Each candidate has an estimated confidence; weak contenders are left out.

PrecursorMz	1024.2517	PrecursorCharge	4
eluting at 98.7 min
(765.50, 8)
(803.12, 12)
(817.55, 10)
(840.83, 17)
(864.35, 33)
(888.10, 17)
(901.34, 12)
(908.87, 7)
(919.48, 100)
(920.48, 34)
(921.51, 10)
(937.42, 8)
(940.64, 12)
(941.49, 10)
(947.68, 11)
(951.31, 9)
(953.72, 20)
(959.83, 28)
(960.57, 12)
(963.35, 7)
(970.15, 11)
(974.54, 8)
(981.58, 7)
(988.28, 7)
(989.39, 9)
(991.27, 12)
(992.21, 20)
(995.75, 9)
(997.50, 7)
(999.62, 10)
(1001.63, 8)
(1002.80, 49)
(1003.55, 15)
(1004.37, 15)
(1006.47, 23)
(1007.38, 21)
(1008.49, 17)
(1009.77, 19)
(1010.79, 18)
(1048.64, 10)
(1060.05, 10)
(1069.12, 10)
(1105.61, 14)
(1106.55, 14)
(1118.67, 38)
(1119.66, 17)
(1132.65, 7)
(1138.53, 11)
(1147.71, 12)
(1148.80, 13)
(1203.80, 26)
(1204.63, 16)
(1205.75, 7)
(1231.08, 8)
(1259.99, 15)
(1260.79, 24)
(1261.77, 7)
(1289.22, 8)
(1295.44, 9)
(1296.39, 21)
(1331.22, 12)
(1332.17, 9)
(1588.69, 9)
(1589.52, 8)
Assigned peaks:
765.50 → y6+
817.55 → b12++
919.48 → y8+
920.48 → y8+ M+1
940.64 → b14++
1048.64 → y9+
1069.12 → b17++
1105.61 → y10+
1118.67 → b18++
1203.80 → b20++
1231.08 → y24++
1331.22 → b23++
1588.69 → b28++
Shortlist:
1) [TMT6plex]-C[Carbamidomethyl]YGWSLAHAQMVDMGEAVGIIAAQSIGEPGTQLTM[Oxidation]R 90%
Mods: a TMT 6/10/11-plex tag on the N-terminus, carbamidomethylation on C1 and oxidation on M35
Chemical formula: C173[13C]4H282N47[15N]O55S4
Share of listed intensity explained: 29%
Cleavages seen: 10 of 35
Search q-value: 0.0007
Measured neutral mass: 4092.978 Da

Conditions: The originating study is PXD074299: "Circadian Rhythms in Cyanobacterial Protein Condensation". Source species: Synechococcus elongatus PCC 7942 = FACHB-805. The sample: strain: PCC 7942; time: dawn; extract: insoluble pellet fraction. Digestion: trypsin. MS/MS on Orbitrap Fusion Lumos, fragmentation by CID. The fragment scans are low resolution (about ±0.5 m/z).